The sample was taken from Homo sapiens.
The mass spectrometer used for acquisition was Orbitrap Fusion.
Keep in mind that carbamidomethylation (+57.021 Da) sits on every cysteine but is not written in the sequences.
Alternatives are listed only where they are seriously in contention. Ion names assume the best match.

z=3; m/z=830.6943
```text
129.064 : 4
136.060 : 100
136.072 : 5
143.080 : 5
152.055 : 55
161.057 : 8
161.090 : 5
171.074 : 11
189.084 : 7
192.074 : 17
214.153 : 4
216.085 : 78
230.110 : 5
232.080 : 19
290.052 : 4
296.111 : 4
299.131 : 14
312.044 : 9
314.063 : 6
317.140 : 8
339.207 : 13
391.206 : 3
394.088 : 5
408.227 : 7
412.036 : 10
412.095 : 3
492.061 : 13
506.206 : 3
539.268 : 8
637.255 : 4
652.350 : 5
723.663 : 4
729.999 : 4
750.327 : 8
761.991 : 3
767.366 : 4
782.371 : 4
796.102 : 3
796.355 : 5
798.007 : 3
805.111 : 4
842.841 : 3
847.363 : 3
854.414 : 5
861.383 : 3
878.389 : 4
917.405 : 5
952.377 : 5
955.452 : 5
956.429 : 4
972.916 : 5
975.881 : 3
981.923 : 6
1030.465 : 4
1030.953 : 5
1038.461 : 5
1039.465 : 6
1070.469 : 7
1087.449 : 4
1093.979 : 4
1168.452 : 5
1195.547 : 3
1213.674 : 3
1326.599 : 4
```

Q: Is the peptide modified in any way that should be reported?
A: Yep: phosphorylation on S19 and a heavy SILAC label on K22.

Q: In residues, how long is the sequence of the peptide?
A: It contains 22 residues.

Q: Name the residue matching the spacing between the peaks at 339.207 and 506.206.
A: The gap amounts to 166.999; the matching residue is serine (S) with phosphorylation at residue mass 166.998.

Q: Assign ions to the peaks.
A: {"339.207": "y(3)", "506.206": "y(4)", "637.255": "y(5)", "750.327": "y(6)", "952.377": "y(8)", "1168.452": "y(10)", "1087.449": "y(19) 2+", "189.084": "b(2)", "317.140": "b(3)", "408.227": "y(4)-H3PO4", "539.268": "y(5)-H3PO4", "652.350": "y(6)-H3PO4", "767.366": "y(7)-H3PO4", "854.414": "y(8)-H3PO4", "955.452": "y(9)-H3PO4", "1070.469": "y(10)-H3PO4", "1326.599": "y(13)-H3PO4", "796.355": "y(15)-H3PO4 2+", "917.405": "y(17)-H3PO4 2+", "981.923": "y(18)-H3PO4 2+", "1038.461": "y(19)-H3PO4 2+", "171.074": "b(2)-H2O", "299.131": "b(3)-H2O", "161.090": "a(2)", "798.007": "precursor-H3PO4 3+"}

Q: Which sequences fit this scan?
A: STQIENQHQGAQDTSDLMS[+79.9663]PSK[+8.0142] [secure]

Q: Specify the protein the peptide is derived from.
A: Integrator complex subunit 10 (INTS10, Q9NVR2), residues 213 to 234.

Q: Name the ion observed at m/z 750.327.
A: The peak at m/z 750.327 is assigned to y(6), which represents the last 6 residues (LMSPSK), charge 1+.

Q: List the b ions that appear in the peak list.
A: b2 and b3.

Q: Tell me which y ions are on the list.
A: y3, y4, y5, y6, y8, y10 and y19.